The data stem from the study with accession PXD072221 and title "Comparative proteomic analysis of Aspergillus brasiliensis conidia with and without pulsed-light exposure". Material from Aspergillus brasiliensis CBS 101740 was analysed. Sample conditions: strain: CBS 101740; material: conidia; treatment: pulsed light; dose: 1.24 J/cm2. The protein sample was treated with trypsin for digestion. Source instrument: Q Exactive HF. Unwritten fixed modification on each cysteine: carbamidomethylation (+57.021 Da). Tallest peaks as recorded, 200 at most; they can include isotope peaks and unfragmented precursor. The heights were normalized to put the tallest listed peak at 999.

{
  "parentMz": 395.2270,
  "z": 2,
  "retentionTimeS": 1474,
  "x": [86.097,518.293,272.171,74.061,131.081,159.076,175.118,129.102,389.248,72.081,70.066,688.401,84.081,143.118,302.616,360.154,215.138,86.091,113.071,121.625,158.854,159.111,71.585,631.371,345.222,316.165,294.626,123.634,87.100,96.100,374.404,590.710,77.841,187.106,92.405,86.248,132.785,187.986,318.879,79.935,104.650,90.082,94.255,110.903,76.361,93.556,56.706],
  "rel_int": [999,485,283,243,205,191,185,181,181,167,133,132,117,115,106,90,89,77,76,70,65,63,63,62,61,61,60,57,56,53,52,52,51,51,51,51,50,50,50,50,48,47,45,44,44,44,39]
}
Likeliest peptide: TGIELTR
Chance of being right: 0.98
Not ruled out: none close
Mods: none | Molecular formula: C33H60N10O12 | Monoisotopic mass: 788.4392 Da | Precursor error: +0.3 ppm | Explained intensity: 51% | Bond coverage: 5 of 6 | Protein: Beta-xylosidase C-terminal Concanavalin A-like domain-containing protein (ASPBRDRAFT_51220, A0A1L9UUQ8) | Position in protein: 93-99
What each peak is: immonium L/I = 86.097 | y(4) = 518.293 | a(1) = 74.061 | a(2) = 131.081 | b(2) = 159.076 | y(1) = 175.118 | y(3) = 389.248 | y(6) = 688.401 | LT internal = 215.138 | y(5) = 631.371 | immonium L/I isotope = 87.100